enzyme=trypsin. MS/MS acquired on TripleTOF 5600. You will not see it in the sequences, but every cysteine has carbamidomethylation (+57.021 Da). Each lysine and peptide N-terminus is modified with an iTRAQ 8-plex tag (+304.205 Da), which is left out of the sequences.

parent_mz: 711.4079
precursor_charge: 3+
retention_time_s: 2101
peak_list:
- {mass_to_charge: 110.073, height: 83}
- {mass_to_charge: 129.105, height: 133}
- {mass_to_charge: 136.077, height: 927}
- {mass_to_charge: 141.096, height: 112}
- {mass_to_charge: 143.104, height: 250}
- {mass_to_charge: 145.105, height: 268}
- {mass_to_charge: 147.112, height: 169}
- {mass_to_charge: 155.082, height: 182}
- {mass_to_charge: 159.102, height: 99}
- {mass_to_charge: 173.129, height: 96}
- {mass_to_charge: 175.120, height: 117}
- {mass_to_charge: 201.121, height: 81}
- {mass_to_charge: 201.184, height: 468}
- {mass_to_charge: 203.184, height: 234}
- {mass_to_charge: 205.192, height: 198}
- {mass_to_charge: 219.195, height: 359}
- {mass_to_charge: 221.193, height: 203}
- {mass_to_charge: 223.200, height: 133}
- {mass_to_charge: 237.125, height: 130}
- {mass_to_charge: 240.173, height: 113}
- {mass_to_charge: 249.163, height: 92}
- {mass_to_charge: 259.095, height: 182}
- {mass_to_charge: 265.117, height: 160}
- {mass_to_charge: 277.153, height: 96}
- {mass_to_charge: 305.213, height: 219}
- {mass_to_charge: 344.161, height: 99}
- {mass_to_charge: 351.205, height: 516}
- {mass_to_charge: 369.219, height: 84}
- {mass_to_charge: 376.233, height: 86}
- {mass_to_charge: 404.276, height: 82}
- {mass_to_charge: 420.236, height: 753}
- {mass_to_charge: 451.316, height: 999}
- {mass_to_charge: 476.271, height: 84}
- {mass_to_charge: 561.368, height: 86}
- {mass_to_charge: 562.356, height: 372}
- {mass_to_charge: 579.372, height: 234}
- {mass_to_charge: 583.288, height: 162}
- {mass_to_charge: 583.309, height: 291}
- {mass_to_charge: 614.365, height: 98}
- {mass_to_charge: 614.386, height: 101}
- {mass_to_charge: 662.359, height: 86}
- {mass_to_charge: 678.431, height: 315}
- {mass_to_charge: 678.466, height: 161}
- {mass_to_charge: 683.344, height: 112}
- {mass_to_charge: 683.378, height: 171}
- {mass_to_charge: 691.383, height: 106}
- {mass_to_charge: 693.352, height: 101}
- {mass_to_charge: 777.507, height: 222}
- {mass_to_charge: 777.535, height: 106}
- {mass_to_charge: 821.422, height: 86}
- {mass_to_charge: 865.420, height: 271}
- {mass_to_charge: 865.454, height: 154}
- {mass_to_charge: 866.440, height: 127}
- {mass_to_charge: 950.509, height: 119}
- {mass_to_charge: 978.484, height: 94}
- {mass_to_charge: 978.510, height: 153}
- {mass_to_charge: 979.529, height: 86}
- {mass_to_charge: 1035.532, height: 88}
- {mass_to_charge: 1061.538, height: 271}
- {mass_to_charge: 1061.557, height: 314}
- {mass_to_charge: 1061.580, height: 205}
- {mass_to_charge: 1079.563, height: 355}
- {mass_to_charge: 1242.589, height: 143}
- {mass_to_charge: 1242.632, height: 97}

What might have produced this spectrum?
DYQPGITYIVVQK
ID confidence: almost certain, 99%

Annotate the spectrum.
ion	m/z
immonium Y	136.077
int. PG	155.082
int. TY	265.117
int. YI	277.153
whole tag	305.213
b1	420.236
y1	451.316
y2-NH3	562.356
y2	579.372
b2	583.309
y3	678.431
b3-H2O	693.352
y4	777.507
b5	865.420
b6	978.510
b7-H2O	1061.557
b7	1079.563
b8	1242.632

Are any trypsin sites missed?
No.